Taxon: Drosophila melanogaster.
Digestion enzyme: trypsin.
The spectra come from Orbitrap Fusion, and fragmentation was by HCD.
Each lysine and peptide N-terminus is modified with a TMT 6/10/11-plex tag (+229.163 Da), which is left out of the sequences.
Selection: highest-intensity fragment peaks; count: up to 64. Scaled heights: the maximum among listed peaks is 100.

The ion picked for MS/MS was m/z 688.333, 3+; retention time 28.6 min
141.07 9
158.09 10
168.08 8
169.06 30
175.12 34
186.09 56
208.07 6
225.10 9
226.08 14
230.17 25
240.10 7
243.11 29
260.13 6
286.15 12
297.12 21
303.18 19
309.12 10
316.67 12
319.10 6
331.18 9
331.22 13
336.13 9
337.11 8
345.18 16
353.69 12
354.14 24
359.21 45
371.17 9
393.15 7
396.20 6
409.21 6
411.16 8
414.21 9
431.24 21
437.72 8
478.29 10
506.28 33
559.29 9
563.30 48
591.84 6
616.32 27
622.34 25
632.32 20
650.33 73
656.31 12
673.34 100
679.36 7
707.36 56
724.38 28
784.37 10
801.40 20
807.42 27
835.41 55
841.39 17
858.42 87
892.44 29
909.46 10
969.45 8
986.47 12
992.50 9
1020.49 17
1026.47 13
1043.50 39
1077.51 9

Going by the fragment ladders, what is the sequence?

The precursor appears at m/z 688.333 with charge 3+; its neutral mass is 2061.977 Da.

The y series goes from the C-terminus, and its starting value is water plus a proton (19.018):
y1 175.12: +156.10 = R
y2 303.18: +128.06 = Q
y3 431.24: +128.06 = Q
y4 559.29: +128.05 = Q
y5 616.32: +57.03 = G
y6 673.34: +57.02 = G
y7 801.40: +128.06 = Q
y8 858.42: +57.02 = G
y9 986.47: +128.05 = Q
y10 1043.50: +57.03 = G
Final y -> MH+: 1019.48 = unidentified residues

b series, reading in from the N-terminus, initial value a proton (1.007):
b1 359.21: +358.20 = E with the terminal +229.16
b2 506.28: +147.07 = F
b3 563.30: +57.02 = G
b4 650.33: +87.03 = S
b5 707.36: +57.03 = G
b6 835.41: +128.05 = Q
b7 892.44: +57.03 = G
b8 1020.49: +128.05 = Q
b9 1077.51: +57.02 = G

The matched sequence, EFGSGQGQGQGQGGQQQR, has a theoretical mass of 2061.978 Da.

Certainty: 0.99
Peak annotations:
158.09: y1-NH3
175.12: y1
186.09: int. GQ
230.17: intact tag
243.11: int. GQG
286.15: y2-NH3
303.18: y2
331.22: a1
359.21: b1
371.17: int. GQGQ
414.21: y3-NH3
431.24: y3
478.29: a2
506.28: b2
559.29: y4
563.30: b3
616.32: y5
622.34: a4
632.32: b4-H2O
650.33: b4
656.31: y6-NH3
673.34: y6
679.36: a5
707.36: b5
784.37: y7-NH3
801.40: y7
807.42: a6
835.41: b6
841.39: y8-NH3
858.42: y8
892.44: b7
969.45: y9-NH3
986.47: y9
992.50: a8
1020.49: b8
1026.47: y10-NH3
1043.50: y10
1077.51: b9